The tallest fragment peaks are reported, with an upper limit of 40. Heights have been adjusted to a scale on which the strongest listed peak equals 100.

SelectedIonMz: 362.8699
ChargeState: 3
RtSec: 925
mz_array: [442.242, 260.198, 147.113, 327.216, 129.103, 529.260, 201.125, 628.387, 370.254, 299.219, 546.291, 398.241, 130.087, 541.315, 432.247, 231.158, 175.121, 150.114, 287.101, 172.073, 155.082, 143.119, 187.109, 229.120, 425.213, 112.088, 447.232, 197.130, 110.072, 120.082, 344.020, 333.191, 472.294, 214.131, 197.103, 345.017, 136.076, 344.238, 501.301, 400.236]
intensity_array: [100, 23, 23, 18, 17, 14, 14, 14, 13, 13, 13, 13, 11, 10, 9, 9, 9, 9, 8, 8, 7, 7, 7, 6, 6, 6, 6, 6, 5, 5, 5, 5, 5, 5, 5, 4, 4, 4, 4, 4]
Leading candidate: RGIDVNGDIK (99%)
Elemental formula: C45H79N15O16
Theoretical neutral mass: 1085.5829 Da
Intensity explained: 68%
Bond coverage: 7 of 9
Protein match: Dihydrolipoyl dehydrogenase, mitochondrial (LPD1, P09624)
Protein's organism: Saccharomyces cerevisiae
Observed mass: 1085.588 Da
Identified fragments: 112.088 Imm-R-NH3, 129.103 y1-H2O, 130.087 y1-NH3, 147.113 y1, 172.073 internal-NG, 197.103 b2-NH3, 201.125 internal-ID-CO, 214.131 b2, 229.120 internal-ID, 260.198 y2, 287.101 internal-NGD, 299.219 a3, 327.216 b3, 425.213 b4-NH3, 432.247 y4, 442.242 b4, 529.260 y5-NH3, 541.315 b5, 546.291 y5

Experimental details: The sample was taken from Saccharomyces cerevisiae. Experimental condition: material: mitochondria; genotype: wild type; method: Orbitrap Exploris 480, DDA positive mode. Protease used: trypsin. Frag. method: HCD.